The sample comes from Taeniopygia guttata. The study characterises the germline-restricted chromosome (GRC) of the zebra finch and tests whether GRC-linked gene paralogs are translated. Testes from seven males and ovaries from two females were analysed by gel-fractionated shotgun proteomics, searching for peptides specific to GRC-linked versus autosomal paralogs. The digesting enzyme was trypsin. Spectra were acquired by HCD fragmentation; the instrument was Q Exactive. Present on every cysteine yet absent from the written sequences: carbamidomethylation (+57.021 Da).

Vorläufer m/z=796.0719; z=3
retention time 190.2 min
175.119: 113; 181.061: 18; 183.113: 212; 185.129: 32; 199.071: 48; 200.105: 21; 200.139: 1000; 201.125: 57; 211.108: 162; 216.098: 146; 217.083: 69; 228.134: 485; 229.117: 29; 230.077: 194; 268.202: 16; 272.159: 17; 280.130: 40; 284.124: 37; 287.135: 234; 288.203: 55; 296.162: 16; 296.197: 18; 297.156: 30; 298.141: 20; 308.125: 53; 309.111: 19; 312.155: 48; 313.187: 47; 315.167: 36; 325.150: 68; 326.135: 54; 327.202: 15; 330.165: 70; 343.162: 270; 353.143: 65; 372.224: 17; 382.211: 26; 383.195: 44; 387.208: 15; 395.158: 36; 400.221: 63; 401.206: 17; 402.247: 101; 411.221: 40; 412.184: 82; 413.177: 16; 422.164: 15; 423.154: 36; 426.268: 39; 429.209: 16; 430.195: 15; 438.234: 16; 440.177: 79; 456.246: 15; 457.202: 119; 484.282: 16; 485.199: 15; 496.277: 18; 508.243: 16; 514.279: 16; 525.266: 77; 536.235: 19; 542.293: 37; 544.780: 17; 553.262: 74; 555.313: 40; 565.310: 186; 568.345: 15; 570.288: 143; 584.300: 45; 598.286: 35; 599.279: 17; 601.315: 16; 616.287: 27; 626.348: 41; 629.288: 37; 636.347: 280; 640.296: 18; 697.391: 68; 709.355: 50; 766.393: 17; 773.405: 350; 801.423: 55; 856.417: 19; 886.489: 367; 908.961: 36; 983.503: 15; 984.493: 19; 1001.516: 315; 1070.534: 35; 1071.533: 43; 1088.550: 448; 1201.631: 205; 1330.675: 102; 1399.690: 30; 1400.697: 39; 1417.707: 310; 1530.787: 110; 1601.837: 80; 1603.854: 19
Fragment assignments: 175.119 y(1), 288.203 y(2), 402.247 y(3), 565.310 y(4), 636.347 y(5), 773.405 y(6), 387.208 y(6)²⁺, 886.489 y(7), 1001.516 y(8), 1088.550 y(9), 544.780 y(9)²⁺, 1201.631 y(10), 601.315 y(10)²⁺, 1330.675 y(11), 1417.707 y(12), 709.355 y(12)²⁺, 1530.787 y(13), 1601.837 y(14), 801.423 y(14)²⁺, 908.961 y(16)²⁺, 228.134 b(2), 343.162 b(3), 457.202 b(4), 570.288 b(5), 856.417 b(8), 984.493 y(8)-NH3, 1070.534 y(9)-H2O, 1399.690 y(12)-H2O, 211.108 b(2)-NH3, 325.150 b(3)-H2O, 326.135 b(3)-NH3, 440.177 b(4)-NH3, 553.262 b(5)-NH3, 640.296 b(6)-NH3, 200.139 a(2), 315.167 a(3), 429.209 a(4), 542.293 a(5), 183.113 internal LS-H2O, 185.129 internal AL, 199.071 internal SE-H2O, 200.105 internal QA, 201.125 internal LS, 216.098 internal SQ, 217.083 internal SE, 229.117 internal LD, 230.077 internal DN, 272.159 internal ALS, 287.135 internal SQA, 312.155 internal LSE-H2O, 313.187 internal QAL, 330.165 internal LSE, 400.221 internal LSQA, 401.206 internal ALSE, 430.195 internal DNLS, 456.246 internal LDNL, 1071.533 y(9)-H2O iso1, 1400.697 y(12)-H2O iso1
Plausible peptides: {"NLDNLSQALSELSN[+0.9840]LHAYNLR": "confident"}
Elemental formula: C102H164N30O36
Calculated monoisotopic mass: 2385.1925 Da
Explained intensity: 85%
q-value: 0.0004
Taxon: Taeniopygia guttata
Observed mass: 2385.194 Da